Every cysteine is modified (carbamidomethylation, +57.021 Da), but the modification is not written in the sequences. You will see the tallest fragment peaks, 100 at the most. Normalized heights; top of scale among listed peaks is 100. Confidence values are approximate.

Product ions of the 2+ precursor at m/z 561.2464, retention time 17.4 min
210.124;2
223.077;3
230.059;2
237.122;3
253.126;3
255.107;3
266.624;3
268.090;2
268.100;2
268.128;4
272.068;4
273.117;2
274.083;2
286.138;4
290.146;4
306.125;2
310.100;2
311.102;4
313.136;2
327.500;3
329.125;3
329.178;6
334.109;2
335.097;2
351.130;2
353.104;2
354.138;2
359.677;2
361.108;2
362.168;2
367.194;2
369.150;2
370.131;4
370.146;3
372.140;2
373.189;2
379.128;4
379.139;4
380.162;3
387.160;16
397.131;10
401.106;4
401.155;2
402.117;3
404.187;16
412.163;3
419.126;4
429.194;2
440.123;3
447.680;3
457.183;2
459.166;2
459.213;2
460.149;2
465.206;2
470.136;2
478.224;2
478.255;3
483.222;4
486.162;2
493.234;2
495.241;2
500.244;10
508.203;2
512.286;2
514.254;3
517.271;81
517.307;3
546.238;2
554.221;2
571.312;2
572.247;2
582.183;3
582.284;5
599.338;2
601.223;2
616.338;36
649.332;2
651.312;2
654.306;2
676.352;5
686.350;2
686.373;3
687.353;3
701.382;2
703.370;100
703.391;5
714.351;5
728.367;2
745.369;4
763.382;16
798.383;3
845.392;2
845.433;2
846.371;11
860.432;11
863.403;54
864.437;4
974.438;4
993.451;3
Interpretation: EECSVLNDR
Chance of being right: 99%
Not ruled out: none close
Molecular formula: C43H72N14O19S | Calculated mass: 1120.4819 Da | Intensity explained: 57% | Bond coverage: 6 of 8 | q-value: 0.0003 | Observed mass: 1120.478 Da
Assigned peaks:
703.37,y6
517.27,y4
863.40,y7
616.34,y5
404.19,y3
387.16,y3-NH3
846.37,y7-NH3
500.24,y4-NH3
401.11,b3-H2O
290.15,y2
974.44,y8-H2O
419.13,b3
686.35,y6-NH3
845.39,y7-H2O
273.12,y2-NH3

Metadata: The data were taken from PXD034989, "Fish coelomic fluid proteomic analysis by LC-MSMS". Enzyme: trypsin. The experiment used timsTOF Pro as its mass spectrometer.